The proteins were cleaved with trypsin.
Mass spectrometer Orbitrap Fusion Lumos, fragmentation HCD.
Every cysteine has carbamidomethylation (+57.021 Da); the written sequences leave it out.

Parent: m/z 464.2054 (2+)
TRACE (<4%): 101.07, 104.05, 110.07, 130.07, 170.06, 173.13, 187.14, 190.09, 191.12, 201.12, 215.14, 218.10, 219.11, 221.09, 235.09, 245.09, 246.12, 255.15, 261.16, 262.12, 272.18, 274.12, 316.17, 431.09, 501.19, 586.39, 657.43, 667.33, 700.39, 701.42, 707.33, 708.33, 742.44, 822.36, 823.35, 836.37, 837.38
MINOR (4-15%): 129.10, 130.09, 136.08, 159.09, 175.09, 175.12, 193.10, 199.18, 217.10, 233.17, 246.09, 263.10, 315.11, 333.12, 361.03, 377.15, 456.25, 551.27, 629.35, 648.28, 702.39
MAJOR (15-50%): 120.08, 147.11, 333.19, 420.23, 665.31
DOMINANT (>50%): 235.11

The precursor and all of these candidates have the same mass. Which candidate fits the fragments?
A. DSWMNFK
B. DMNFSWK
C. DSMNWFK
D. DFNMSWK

DFNMSWK, option D.

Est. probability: 0.99
Fragment annotation: 147.11 = y1, 333.19 = y2, 420.23 = y3, 551.27 = y4, 665.31 = y5, 263.10 = b2, 377.15 = b3, 129.10 = y1-H2O, 130.09 = y1-NH3, 316.17 = y2-NH3, 648.28 = y5-NH3, 245.09 = b2-H2O, 235.11 = a2, 218.10 = NM-CO internal, 246.09 = NM internal, 246.12 = SW-CO internal, 262.12 = FN internal, 274.12 = SW internal, 315.11 = NMS-H2O internal, 333.12 = NMS internal, 104.05 = immonium M, 120.08 = immonium F, 159.09 = immonium W